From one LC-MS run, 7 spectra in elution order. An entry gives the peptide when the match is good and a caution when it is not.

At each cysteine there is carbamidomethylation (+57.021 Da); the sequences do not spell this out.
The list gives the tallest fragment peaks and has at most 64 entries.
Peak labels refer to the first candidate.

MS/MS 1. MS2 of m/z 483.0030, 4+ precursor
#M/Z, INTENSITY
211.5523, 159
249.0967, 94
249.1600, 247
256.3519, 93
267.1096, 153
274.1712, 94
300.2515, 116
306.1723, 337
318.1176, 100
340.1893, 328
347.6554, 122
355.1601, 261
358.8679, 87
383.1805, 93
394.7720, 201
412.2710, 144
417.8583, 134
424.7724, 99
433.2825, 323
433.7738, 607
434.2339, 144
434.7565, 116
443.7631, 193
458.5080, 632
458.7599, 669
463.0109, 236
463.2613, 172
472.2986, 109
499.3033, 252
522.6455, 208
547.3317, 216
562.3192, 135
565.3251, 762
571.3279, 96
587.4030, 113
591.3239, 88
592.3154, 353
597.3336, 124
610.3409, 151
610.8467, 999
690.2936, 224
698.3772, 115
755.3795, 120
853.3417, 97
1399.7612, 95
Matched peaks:
547.3317: y(5)
274.1712: y(5)²⁺
562.3192: y(11)²⁺
610.8467: y(12)²⁺ +P
499.3033: y(14)³⁺ +LR[Label:13C(6)]
267.1096: b(2) +HE
355.1601: b(5)²⁺ +S[Phospho]LR[Label:13C(6)]
249.0967: b(2)-H2O
306.1723: b(5)-H3PO4²⁺
458.5080: prec-H3PO4⁴⁺
458.7599: prec-H3PO4⁴⁺+i
Leading candidate: HES[Phospho]LR[Label:13C(6)]PAAGQSR[Label:13C(6)]PPTAR[Label:13C(6)] (confidence 50%); another sequence or form (confidence 50%)

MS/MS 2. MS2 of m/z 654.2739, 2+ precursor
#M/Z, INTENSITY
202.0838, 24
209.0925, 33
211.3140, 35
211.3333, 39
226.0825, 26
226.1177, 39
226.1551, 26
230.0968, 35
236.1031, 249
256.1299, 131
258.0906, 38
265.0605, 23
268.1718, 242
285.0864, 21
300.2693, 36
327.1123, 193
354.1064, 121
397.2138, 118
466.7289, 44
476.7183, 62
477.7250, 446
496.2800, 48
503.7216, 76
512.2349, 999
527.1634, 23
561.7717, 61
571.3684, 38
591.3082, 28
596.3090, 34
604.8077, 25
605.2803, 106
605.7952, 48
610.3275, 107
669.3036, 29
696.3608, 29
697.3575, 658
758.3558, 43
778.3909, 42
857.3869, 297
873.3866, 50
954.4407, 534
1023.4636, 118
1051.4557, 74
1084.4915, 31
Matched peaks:
268.1718: y(2) +SR[Label:13C(6)]
397.2138: y(3) +E
496.2800: y(4) +V
610.3275: y(5) +N
697.3575: y(6) +S
857.3869: y(7) +C
954.4407: y(8) +P
477.7250: y(8)²⁺
354.1064: b(3) +SVS[Phospho]
1023.4636: y(9)-H3PO4
512.2349: y(9)-H3PO4²⁺
561.7717: y(10)-H3PO4²⁺
256.1299: b(3)-H3PO4
605.2803: prec-H3PO4²⁺
202.0838: int(SN)
230.0968: int(PC-CO)
258.0906: int(PC)
265.0605: int(S[Phospho]P)
Leading candidate: SVS[Phospho]PCSNVESR[Label:13C(6)] (confidence 99%)
Calculated mass: 1306.5320 Da; Order not fixed by the main ion series: S1-S3, S10-R11

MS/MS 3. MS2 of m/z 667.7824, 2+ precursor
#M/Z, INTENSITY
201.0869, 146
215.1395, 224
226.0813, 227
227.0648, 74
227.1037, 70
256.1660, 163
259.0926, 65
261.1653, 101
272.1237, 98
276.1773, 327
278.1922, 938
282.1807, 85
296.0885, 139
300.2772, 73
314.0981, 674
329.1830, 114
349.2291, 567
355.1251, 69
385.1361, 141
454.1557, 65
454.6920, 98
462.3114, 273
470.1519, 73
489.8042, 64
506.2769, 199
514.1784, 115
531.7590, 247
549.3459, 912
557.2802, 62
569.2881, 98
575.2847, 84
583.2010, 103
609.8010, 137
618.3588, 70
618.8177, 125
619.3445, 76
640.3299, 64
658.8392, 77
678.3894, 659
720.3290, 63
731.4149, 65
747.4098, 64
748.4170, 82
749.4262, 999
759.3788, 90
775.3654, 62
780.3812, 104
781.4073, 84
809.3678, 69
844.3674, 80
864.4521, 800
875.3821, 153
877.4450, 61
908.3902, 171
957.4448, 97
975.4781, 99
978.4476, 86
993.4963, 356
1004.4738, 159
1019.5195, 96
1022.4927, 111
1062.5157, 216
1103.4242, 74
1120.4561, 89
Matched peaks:
278.1922: y(2) +PR[Label:13C(6)]
349.2291: y(3) +A
462.3114: y(4) +L
549.3459: y(5) +S
678.3894: y(6) +E
749.4262: y(7) +A
864.4521: y(8) +D
993.4963: y(9) +E
261.1653: y(2)-NH3
731.4149: y(7)-H2O
975.4781: y(9)-H2O
1062.5157: y(10)-H3PO4
531.7590: y(10)-H3PO4²⁺
201.0869: int(AE)
282.1807: int(LAP)
Leading candidate: SSS[Phospho]EDAESLAPR[Label:13C(6)] (confidence 90%)
Calculated mass: 1333.5494 Da; Order not fixed by the main ion series: S1-S3, P11-R12

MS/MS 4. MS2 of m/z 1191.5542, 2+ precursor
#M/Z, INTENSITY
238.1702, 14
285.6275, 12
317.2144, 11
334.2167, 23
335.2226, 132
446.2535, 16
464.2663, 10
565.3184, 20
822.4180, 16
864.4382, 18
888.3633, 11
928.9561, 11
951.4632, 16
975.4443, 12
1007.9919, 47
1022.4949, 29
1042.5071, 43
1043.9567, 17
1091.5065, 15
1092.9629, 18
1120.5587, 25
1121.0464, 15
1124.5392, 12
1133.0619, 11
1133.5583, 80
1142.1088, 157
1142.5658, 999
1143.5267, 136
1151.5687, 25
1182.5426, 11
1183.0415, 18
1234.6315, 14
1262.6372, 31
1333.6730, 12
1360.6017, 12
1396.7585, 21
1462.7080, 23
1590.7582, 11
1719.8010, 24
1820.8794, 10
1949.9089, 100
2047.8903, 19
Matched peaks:
238.1702: y(2) +SK[Label:2H(4)]
335.2226: y(3) +P
464.2663: y(4) +E
565.3184: y(5) +T
822.4180: y(7) +QE
951.4632: y(8) +E
1022.4949: y(9) +A
1234.6315: y(11) +LV
1396.7585: y(12) +R[Label:13C(6)]
864.4382: y(15)²⁺ +SED
928.9561: y(16)²⁺ +E
1007.9919: y(18)²⁺ +AS
1091.5065: y(19)²⁺ +S[Phospho]
1360.6017: b(12)
2047.8903: b(18)
317.2144: y(3)-H2O
446.2535: y(4)-H2O
1042.5071: y(19)-H3PO4²⁺
888.3633: b(9)-H3PO4
1262.6372: b(12)-H3PO4
1333.6730: b(13)-H3PO4
1462.7080: b(14)-H3PO4
1590.7582: b(15)-H3PO4
1719.8010: b(16)-H3PO4
1820.8794: b(17)-H3PO4
1949.9089: b(18)-H3PO4
975.4443: b(18)-H3PO4²⁺
1142.5658: prec-H3PO4²⁺
1182.5426: prec-H2O²⁺
1183.0415: prec-NH3²⁺
Leading candidate: TVS[Phospho]ASESEDR[Label:13C(6)]LVAEQETEPSK[Label:2H(4)] (confidence 90%)
Calculated mass: 2381.0880 Da; Order not fixed by the main ion series: T1-V2, A4-S5, S7-D9, L11-V12, Q15-E16, S20-K21

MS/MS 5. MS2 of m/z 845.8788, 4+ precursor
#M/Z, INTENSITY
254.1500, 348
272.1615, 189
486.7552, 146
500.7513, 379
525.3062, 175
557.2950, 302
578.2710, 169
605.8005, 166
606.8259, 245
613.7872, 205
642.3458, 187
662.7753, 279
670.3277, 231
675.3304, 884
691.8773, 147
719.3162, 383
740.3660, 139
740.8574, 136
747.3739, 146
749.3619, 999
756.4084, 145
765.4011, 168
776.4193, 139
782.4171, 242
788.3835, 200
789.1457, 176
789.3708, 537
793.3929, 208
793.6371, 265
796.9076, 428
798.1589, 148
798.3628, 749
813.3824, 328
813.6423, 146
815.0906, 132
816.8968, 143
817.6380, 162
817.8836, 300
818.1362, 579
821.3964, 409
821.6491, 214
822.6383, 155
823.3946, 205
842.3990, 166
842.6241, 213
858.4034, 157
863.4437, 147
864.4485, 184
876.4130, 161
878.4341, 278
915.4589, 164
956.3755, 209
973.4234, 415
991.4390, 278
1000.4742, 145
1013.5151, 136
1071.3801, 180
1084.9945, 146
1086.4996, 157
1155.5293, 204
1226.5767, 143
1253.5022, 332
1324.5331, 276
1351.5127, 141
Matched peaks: nothing assigned
Leading candidate: unassigned

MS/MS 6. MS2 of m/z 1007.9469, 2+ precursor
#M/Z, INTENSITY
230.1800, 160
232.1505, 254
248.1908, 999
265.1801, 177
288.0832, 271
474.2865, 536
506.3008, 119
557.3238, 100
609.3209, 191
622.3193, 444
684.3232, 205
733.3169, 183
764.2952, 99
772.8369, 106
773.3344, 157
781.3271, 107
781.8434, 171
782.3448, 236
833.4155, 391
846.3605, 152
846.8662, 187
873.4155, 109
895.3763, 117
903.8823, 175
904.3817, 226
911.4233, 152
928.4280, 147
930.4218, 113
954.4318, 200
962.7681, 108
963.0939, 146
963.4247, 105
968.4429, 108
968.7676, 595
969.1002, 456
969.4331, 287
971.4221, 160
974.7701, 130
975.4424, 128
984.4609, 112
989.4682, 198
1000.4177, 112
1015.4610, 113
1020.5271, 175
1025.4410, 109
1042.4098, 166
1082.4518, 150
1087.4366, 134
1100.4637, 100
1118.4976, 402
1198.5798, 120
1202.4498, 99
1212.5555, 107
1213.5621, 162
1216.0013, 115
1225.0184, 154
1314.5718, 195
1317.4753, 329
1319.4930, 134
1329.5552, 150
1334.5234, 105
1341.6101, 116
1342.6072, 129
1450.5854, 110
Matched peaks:
265.1801: y(2) +NK[Label:2H(4)]
622.3193: y(5) +PME
833.4155: y(7) +PN
1000.4177: y(8) +S[Phospho]
1087.4366: y(9) +S
1314.5718: y(11) +NL
1015.4610: b(10)
989.4682: y(9)-H3PO4
873.4155: y(16)-H3PO4²⁺
911.4233: b(9)-NH3
Leading candidate: NGNTNSLNLSS[Phospho]PNPMENK[Label:2H(4)] (confidence 80%); another sequence or form (confidence 20%)

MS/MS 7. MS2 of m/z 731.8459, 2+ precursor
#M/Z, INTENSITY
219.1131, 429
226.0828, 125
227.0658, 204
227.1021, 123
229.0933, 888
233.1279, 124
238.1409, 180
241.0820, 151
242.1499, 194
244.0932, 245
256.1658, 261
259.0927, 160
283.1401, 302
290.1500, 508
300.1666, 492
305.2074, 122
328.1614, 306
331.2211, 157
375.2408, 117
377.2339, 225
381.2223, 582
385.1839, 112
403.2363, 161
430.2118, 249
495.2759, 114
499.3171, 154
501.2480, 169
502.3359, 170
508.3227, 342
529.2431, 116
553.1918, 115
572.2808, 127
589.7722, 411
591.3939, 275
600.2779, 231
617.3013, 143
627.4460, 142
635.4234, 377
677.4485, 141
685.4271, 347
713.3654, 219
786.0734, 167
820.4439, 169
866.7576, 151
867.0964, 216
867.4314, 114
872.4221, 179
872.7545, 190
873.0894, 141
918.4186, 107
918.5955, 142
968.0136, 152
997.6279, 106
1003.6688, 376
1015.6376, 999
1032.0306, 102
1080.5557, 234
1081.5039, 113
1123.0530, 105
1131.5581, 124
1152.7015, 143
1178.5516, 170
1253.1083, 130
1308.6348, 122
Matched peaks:
591.3939: y(5)
918.4186: y(7) +CS[Phospho]
1081.5039: y(8) +Y
1178.5516: y(9) +P
589.7722: y(9)²⁺
820.4439: y(7)-H3PO4
1080.5557: y(9)-H3PO4
Leading candidate: LGNPYCS[Phospho]PTLVR[Label:13C(6)] (confidence 70%); another sequence or form (confidence 30%)

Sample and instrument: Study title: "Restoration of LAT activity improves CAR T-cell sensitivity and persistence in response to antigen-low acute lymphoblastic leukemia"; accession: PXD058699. The sample material stems from Homo sapiens. The sample: strain: Jurkat (CD22BBz CAR clone) co-incubated with NALM6; material: cells; time: 15 min co-incubation; extract: phosphopeptides (TiO2 and Fe-NTA enrichment); fraction: high pH fraction 5. The protease used was trypsin. The instrument in this experiment was Q Exactive HF-X; ions were fragmented by HCD.